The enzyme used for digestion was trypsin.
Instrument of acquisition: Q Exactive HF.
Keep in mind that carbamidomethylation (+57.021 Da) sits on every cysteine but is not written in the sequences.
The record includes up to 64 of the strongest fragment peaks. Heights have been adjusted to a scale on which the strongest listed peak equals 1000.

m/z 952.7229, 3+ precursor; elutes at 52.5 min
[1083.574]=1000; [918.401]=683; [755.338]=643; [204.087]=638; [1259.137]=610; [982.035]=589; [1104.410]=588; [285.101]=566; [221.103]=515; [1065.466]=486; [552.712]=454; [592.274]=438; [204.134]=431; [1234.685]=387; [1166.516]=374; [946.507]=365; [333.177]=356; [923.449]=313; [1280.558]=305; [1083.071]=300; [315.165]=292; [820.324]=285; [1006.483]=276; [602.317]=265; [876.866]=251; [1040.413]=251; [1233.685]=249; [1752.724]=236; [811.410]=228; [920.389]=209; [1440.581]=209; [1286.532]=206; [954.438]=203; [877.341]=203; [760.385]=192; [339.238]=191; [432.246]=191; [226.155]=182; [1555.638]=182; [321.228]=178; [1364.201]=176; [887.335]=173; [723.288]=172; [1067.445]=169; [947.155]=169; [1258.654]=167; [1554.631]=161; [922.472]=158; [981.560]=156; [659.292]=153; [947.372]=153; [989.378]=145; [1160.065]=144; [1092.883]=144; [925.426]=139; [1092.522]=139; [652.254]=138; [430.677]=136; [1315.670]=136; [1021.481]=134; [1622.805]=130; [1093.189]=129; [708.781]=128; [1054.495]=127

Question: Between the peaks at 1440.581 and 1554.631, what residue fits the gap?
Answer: Here the gap is 114.050, a match for asparagine (N) with its residue mass of 114.043.

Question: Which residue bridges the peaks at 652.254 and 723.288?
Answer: Measured gap 71.034 versus residue mass 71.037: a match to alanine (A).

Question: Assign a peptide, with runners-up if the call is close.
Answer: M(ox)HGYFAHEDPTNCNTFYYCVEGK 0.99

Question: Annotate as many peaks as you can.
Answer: {"y2": 204.13, "b2-CH4SO": 221.10, "b2": 285.10, "y3-H2O": 315.17, "y3": 333.18, "b7++": 430.68, "y4": 432.25, "b9++": 552.71, "y5": 592.27, "b5": 652.25, "b6-CH4SO": 659.29, "b12++": 708.78, "b6": 723.29, "y6": 755.34, "y14++": 876.87, "b15-H2O++": 887.34, "y7": 918.40, "b9-CH4SO": 1040.41, "y8": 1065.47, "y17++": 1067.45, "b9": 1104.41, "y9": 1166.52, "y10": 1280.56, "y21++": 1286.53, "y11": 1440.58, "y12": 1554.63, "y12 isotope": 1555.64, "y14": 1752.72}
Likely interfering peptide: KPLPDNVIVQEPKEETLYSAPASEAK, 3+, precursor 951.83. Ions: b2 226.16, b3 339.24, y6 602.32, y8 760.39, y9 923.45, b11 1233.69